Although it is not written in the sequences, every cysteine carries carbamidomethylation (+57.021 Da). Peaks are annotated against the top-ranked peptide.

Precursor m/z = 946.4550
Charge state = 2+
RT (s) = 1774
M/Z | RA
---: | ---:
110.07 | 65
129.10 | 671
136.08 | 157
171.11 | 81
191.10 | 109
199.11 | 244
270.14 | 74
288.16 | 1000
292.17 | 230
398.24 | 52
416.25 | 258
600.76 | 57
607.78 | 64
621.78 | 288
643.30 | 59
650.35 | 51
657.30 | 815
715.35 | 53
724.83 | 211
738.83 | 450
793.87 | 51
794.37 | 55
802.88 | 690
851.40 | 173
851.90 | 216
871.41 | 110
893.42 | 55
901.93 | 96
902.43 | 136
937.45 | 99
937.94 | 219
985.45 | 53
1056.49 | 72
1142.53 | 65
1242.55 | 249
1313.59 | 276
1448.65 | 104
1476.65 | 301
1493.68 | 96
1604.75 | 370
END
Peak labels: {"110.07": "immonium H", "136.08": "immonium Y", "171.11": "b2+", "191.10": "y2+", "199.11": "internal PT", "270.14": "y3-H2O+", "288.16": "y3+", "292.17": "internal YK", "398.24": "y4-H2O+", "416.25": "y4+", "621.78": "b11++", "650.35": "y6+", "657.30": "b12++", "715.35": "y13++", "738.83": "b13++", "793.87": "b14-H2O++", "794.37": "b14-NH3++", "802.88": "b14++", "851.40": "b15++", "851.90": "b15++ isotope", "871.41": "b7+", "893.42": "b16-NH3++", "901.93": "b16++", "902.43": "b16++ isotope", "937.45": "prec-H2O++", "937.94": "prec-NH3++", "985.45": "b8+", "1056.49": "b9+", "1242.55": "b11+", "1313.59": "b12+", "1448.65": "a13+", "1476.65": "b13+", "1604.75": "b14+"}
Putative IDs:
1. IGYEHRDNAGEAYKPTA (almost certain, 99%)
Monoisotopic mass: 1890.8860 Da
Matched intensity: 86%
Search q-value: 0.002
Taxon: Sulfurospirillum multivorans
Neutral mass: 1890.895 Da
Specificity: one end was not made by the enzyme

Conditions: The study covers Sulfurospirillum multivorans and Sulfurospirillum cavolei NBRC 109482. Sample conditions: material: cells; extract: crude extract, short SDS gel cleanup. Proteolysis was carried out with trypsin. Spectra were recorded on Orbitrap Fusion using HCD fragmentation.